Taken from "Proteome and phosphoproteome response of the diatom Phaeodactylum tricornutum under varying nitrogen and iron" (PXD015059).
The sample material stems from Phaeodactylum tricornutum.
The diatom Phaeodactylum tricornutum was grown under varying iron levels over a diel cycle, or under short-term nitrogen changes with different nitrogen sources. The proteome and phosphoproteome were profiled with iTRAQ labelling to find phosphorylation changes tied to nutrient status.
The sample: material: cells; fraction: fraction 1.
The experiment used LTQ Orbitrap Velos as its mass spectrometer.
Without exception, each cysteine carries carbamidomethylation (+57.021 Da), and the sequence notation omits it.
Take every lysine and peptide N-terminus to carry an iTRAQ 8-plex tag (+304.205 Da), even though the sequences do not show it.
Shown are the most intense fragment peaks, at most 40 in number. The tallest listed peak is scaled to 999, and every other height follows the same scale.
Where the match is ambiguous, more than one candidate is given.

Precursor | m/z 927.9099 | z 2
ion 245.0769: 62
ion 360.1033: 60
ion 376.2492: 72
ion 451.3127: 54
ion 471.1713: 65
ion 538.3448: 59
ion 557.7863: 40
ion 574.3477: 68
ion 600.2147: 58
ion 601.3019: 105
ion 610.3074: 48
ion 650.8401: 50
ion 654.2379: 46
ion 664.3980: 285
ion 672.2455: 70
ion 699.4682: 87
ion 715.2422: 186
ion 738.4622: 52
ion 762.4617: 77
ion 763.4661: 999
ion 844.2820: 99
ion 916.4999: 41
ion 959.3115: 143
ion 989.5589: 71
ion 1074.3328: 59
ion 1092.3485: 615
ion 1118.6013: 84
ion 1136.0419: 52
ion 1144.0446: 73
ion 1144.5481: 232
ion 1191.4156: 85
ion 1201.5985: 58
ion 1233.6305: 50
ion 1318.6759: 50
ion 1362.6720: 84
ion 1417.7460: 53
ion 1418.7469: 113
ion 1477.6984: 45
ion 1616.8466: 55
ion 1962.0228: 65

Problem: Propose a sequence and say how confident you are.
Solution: M(ox)LVVPEEDEDEDD (very strong, 99%)

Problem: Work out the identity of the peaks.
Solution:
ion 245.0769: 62 internal ED
ion 360.1033: 60 y3-H2O
ion 376.2492: 72 ?
ion 451.3127: 54 ?
ion 471.1713: 65 internal PEED
ion 538.3448: 59 ?
ion 557.7863: 40 ?
ion 574.3477: 68 ?
ion 600.2147: 58 internal PEEDE
ion 601.3019: 105 ?
ion 610.3074: 48 ?
ion 650.8401: 50 ?
ion 654.2379: 46 ?
ion 664.3980: 285 b3
ion 672.2455: 70 ?
ion 699.4682: 87 b4-CH4SO
ion 715.2422: 186 internal PEEDED
ion 738.4622: 52 ?
ion 762.4617: 77 ?
ion 763.4661: 999 b4
ion 844.2820: 99 ?
ion 916.4999: 41 ?
ion 959.3115: 143 ?
ion 989.5589: 71 b6
ion 1074.3328: 59 y9-H2O
ion 1092.3485: 615 y9
ion 1118.6013: 84 b7
ion 1136.0419: 52 ?
ion 1144.0446: 73 ?
ion 1144.5481: 232 ?
ion 1191.4156: 85 y10
ion 1201.5985: 58 ?
ion 1233.6305: 50 b8
ion 1318.6759: 50 ?
ion 1362.6720: 84 b9
ion 1417.7460: 53 ?
ion 1418.7469: 113 ?
ion 1477.6984: 45 b10
ion 1616.8466: 55 ?
ion 1962.0228: 65 ?

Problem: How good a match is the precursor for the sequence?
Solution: The error is +1.1 ppm, given a calculated m/z of 927.9088.